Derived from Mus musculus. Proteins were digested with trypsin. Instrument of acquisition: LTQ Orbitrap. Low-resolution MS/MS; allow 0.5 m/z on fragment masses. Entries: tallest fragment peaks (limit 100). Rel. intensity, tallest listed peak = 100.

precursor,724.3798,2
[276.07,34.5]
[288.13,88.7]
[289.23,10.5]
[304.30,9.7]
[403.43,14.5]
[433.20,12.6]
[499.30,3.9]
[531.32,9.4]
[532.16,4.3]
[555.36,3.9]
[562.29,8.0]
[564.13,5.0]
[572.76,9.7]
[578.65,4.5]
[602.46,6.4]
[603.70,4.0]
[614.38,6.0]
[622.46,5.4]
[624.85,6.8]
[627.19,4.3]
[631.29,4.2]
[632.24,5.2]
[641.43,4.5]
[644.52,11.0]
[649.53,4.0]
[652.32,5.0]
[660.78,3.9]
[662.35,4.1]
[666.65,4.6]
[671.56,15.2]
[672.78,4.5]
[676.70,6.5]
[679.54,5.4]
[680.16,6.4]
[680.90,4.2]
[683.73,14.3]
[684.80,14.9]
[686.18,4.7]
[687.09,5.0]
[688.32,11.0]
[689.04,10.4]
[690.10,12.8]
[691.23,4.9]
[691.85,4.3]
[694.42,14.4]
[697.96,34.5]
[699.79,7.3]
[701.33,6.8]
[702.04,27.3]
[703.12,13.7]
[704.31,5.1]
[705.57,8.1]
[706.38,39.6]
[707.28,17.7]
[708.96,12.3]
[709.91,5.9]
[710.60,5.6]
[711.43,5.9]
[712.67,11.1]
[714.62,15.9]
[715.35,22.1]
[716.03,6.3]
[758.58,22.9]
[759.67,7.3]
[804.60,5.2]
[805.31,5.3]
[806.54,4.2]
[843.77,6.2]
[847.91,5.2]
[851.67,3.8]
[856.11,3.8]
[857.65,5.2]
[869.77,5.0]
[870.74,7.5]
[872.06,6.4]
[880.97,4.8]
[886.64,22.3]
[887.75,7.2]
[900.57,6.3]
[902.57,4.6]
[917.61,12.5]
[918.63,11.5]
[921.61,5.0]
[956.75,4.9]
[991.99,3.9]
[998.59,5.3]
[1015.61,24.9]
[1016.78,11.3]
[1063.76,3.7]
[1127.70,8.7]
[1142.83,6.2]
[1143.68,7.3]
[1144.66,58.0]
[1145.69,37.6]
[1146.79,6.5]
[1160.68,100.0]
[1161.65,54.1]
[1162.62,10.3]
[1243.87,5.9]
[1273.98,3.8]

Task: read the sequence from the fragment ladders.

The precursor appears at m/z 724.3798 with charge 2+; its neutral mass is 1446.745 Da.

Reading the y ions from the C-terminus, with water plus a proton (19.018) as the start:
y2 288.13: +269.11 = perhaps L/I + R (order unknown)
y3 403.43: +115.30 = D
y4 531.32: +127.89 = K/Q
y5 644.52: +113.20 = L/I
y6 758.58: +114.06 = N
y7 886.64: +128.06 = K/Q
y8 1015.61: +128.97 = E
y9 1144.66: +129.05 = E
y10 1243.87: +99.21 = V
Subtracting the last y ion from MH+: 203.88 = F with the terminal +57.02

b ions, from the N-terminus, starting at a proton (1.007):
b2 304.30: +303.29 = perhaps F + R, or M(+15.99) + R (order unknown)
b3 433.20: +128.90 = E
b4 562.29: +129.09 = E
b6 804.60: +242.31 = perhaps E + L/I, or K/Q + N (order unknown)
b7 917.61: +113.01 = L/I
b9 1160.68: +243.07 = perhaps D + K/Q, or E + N, or G + W, or R + S (order unknown)
The gap from the last b ion to the whole peptide (MH+, less water) is 269.06, which corresponds to perhaps L/I + R (order unknown)

Putting the steps together: [+57.0215]-FVEE(K/Q)NL(K/Q)D[269.11 Da]. This is not a full sequence. L = Leu or Ile.

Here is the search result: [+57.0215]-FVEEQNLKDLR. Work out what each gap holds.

LR weighs 269.185, for the gap of 269.11.
The whole peptide comes to 1446.747 Da, against 1446.745 measured.

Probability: 85%
Annotated peaks: 1160.68: b9, 288.13: y2, 1144.66: y9, 1161.65: b9 M+1, 1145.69: y9 M+1, 276.07: a2, 1015.61: y8, 758.58: y6, 886.64: y7, 715.35: precursor-H2O²⁺, 403.43: y3, 433.20: b3, 917.61: b7, 1016.78: y8 M+1, 644.52: y5, 304.30: b2, 531.32: y4, 1127.70: y9-NH3, 562.29: b4, 759.67: y6 M+1, 1143.68: b9-NH3, 887.75: y7 M+1, 900.57: b7-NH3, 1243.87: y10, 998.59: y8-NH3, 804.60: b6, 532.16: y4 M+1